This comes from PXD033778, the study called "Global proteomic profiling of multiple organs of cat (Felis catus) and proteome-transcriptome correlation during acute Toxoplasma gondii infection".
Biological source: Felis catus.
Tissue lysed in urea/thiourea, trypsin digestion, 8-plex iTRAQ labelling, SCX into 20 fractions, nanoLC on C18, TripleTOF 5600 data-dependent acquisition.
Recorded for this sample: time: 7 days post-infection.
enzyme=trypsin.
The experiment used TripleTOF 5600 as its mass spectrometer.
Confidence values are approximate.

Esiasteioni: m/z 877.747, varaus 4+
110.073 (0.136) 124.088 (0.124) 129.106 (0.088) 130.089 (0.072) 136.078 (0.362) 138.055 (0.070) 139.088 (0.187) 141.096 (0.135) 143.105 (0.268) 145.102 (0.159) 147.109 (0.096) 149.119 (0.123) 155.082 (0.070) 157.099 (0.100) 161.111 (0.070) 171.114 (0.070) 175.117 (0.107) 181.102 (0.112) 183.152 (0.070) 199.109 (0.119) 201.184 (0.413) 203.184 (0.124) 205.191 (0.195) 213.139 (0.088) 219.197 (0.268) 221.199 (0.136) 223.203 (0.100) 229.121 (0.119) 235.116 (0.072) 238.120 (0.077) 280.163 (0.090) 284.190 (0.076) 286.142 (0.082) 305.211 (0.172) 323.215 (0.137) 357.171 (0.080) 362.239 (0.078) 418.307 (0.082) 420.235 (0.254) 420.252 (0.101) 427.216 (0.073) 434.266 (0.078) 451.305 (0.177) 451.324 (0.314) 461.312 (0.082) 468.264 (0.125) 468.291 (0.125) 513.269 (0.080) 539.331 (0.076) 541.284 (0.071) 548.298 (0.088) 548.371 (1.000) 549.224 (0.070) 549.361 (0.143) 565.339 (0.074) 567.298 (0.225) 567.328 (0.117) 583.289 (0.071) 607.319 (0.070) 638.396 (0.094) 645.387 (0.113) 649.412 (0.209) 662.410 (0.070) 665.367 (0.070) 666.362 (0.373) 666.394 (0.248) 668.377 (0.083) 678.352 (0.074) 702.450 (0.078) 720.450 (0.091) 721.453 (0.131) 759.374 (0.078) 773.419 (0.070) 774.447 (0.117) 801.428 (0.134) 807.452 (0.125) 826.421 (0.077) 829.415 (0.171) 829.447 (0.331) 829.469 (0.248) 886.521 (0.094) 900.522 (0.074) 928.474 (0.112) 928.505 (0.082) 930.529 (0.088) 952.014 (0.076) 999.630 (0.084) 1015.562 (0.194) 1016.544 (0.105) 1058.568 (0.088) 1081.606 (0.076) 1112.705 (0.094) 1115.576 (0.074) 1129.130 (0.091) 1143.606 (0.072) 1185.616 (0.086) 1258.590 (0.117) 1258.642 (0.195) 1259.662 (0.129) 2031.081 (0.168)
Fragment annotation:
m/z 136.078: imm(Y)
m/z 305.211: intact tag
m/z 420.235: b1
m/z 451.324: y1
m/z 548.371: y2
m/z 567.298: b2
m/z 645.387: internal DPK(itraq8)
m/z 649.412: y3
m/z 702.450: y4-H2O
m/z 720.450: y4
m/z 829.447: b4
m/z 900.522: a5
m/z 928.505: b5
m/z 952.014: b11(2+)
m/z 1081.606: y7
m/z 1129.130: b14(2+)
m/z 1143.606: b7
m/z 1258.642: b8
m/z 2031.081: b12
Sequence: (itraq8)-DFVYVSQDPK(itraq8)DQLLLGPTYATPK(itraq8)
Match probability: 0.99
Mods: an iTRAQ 8-plex tag on the N-terminus, an iTRAQ 8-plex tag on K10 and an iTRAQ 8-plex tag on K23
Molecular formula: C141[13C]21H255N36[15N]3O46
Calculated mass: 3506.9429 Da
Matched intensity: 30%
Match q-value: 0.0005
Protein match: Trifunctional enzyme subunit beta, mitochondrial (HADHB, A0ABI7XL76)
Location: 374-396
Taxon: Felis catus
Order not fixed by the main ion series: V3-Y4, S6-Q7, P9-D11, L15-G16, P17-Y19